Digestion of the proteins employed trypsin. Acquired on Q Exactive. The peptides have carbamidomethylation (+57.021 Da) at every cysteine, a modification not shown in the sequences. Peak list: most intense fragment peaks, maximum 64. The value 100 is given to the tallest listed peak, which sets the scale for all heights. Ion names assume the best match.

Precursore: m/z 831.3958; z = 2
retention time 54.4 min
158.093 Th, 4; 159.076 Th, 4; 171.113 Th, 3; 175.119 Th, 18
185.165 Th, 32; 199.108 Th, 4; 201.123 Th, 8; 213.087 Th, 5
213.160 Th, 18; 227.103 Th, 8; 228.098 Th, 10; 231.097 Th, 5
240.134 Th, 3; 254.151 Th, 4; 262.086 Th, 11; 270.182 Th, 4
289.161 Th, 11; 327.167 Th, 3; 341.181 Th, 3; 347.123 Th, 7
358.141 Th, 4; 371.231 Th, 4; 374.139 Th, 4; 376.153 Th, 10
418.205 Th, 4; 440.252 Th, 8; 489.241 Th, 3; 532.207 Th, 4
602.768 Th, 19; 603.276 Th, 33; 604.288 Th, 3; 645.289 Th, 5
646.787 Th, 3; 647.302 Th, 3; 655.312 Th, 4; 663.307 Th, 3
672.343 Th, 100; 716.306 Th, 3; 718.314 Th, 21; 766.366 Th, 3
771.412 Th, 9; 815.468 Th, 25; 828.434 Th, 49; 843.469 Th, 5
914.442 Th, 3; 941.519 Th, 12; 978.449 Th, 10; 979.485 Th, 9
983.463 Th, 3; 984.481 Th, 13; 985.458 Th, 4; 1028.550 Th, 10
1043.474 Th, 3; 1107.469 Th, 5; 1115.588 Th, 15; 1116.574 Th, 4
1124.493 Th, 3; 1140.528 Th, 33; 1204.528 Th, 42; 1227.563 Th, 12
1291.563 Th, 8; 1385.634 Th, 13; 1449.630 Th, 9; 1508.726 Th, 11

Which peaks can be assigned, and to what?
158.093 y1-17
175.119 y1
185.165 a2
213.160 b2
270.182 b3
289.161 y2
371.231 b4
374.139 int PEM(ox)
376.153 int M(ox)ID
418.205 y3
440.252 b5-18
489.241 y4
602.768 y10^2+
716.306 y13-18^2+
718.314 y6
1043.474 y9-64
1107.469 y9
1140.528 y10-64
1204.528 y10
1227.563 b12-17
1291.563 y11
1385.634 y13-64
1449.630 y13

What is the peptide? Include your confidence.
- VLGTSPEM(ox)IDNAENR, probability 99%

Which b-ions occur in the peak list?
b2, b3 and b4.